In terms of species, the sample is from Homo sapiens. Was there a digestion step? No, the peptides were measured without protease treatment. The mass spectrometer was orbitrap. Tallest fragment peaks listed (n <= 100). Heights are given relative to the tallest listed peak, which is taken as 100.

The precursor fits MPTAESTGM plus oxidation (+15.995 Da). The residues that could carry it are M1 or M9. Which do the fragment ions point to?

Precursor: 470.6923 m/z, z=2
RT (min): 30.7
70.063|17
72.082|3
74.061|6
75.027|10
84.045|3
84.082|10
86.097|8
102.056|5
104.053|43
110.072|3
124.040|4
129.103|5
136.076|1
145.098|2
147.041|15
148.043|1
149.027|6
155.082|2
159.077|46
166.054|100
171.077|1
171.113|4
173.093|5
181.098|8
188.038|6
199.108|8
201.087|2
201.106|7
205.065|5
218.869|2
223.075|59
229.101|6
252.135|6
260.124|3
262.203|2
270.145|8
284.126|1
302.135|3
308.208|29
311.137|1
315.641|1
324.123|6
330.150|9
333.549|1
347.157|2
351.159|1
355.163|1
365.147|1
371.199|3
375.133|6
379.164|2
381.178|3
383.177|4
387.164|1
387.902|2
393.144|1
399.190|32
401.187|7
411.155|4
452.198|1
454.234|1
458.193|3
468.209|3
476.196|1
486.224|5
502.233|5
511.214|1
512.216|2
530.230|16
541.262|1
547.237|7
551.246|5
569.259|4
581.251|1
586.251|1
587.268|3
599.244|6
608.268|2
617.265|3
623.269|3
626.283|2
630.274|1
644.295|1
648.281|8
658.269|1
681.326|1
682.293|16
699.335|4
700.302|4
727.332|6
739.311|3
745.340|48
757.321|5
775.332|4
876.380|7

The modification lies on M9, hence MPTAESTGM[+15.9949]. y1 at 166.054, y2 at 223.075 and b5 at 530.230 will fit M9 but will not fit M1.

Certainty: very high
Assigned peaks: 70.063 -> imm P | 74.061 -> imm T | 84.045 -> imm E-H2O | 102.056 -> imm E | 104.053 -> imm M | 145.098 -> internal TA-CO | 148.043 -> y1-H2O | 155.082 -> internal TA-H2O | 159.077 -> y2-CH4SO | 166.054 -> y1 | 171.113 -> internal PT-CO | 173.093 -> internal TA | 181.098 -> internal PT-H2O | 199.108 -> internal PT | 201.087 -> internal AE | 201.106 -> a2 | 205.065 -> y2-H2O | 223.075 -> y2 | 229.101 -> b2 | 252.135 -> internal PTA-H2O | 260.124 -> y3-CH4SO | 270.145 -> internal PTA | 284.126 -> internal TAE-H2O | 302.135 -> internal TAE | 324.123 -> y3 | 330.150 -> b3 | 347.157 -> y4-CH4SO | 383.177 -> b4-H2O | 393.144 -> y4-H2O | 399.190 -> internal PTAE | 401.187 -> b4 | 411.155 -> y4 | 486.224 -> internal PTAES | 502.233 -> a5 | 512.216 -> b5-H2O | 530.230 -> b5 | 547.237 -> y6-CH4SO | 587.268 -> internal PTAEST | 617.265 -> b6 | 700.302 -> b7-H2O | 745.340 -> y8-CH4SO | 757.321 -> b8-H2O | 775.332 -> b8